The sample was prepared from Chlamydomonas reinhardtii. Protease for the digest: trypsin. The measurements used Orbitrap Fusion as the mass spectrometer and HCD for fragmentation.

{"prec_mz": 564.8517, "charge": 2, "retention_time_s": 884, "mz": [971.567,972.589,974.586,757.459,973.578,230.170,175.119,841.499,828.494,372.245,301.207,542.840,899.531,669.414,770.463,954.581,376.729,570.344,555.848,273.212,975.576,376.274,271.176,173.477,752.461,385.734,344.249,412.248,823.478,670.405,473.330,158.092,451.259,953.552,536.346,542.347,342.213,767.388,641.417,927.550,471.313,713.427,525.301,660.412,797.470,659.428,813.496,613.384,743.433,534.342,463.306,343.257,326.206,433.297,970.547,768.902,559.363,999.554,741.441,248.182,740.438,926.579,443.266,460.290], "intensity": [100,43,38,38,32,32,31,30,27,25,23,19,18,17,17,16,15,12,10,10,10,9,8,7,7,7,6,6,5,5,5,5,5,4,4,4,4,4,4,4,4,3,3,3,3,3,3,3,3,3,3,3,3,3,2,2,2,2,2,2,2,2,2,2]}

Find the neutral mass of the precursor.
Taking the proton mass 1.00728 off the m/z and then multiplying by 2 gives 1127.689 Da.

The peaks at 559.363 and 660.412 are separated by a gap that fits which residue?
The observed gap, 101.049, agrees with the residue mass of threonine (T), 101.048.

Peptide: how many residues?
9 amino acid residues.

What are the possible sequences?
  [+229.1629]-AAPTVTALR 99%

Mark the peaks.
158.092: y1-NH3 | 175.119: y1 | 230.170: cleaved tag | 271.176: y2-NH3 | 273.212: a1 | 301.207: b1 | 342.213: y3-NH3 | 344.249: a2 | 372.245: b2 | 443.266: y4-NH3 | 460.290: y4 | 542.347: a4 | 555.848: precursor-H2O++ | 559.363: y5 | 570.344: b4 | 641.417: a5 | 660.412: y6 | 669.414: b5 | 740.438: y7-NH3 | 752.461: b6-H2O | 757.459: y7 | 770.463: b6 | 828.494: y8 | 841.499: b7 | 954.581: b8

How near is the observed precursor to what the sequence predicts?
The calculated value is m/z 564.8506, and the resulting error is +2.0 ppm.

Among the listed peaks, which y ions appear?
y1, y4, y5, y6, y7 and y8.